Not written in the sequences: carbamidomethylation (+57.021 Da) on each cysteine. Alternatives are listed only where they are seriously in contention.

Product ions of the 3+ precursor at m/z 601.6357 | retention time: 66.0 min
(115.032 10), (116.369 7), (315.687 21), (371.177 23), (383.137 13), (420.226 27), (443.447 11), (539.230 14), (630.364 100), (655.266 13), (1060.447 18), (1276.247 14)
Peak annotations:
ion	m/z
y3 +CLK	420.23
y5 +PI	630.36
y5++	315.69
b9	1060.45
int PIC	371.18
Top hit: EGWKGDLCNIPICLK 60%

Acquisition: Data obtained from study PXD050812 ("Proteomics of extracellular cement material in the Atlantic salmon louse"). organism=Lepeophtheirus salmonis. The sample: material: cement (egg string material); time: adult female; extract: SDS-PAGE gel band at 100 kDa. The sample was digested using trypsin. MS2 spectra: HCD, acquired on Orbitrap Eclipse.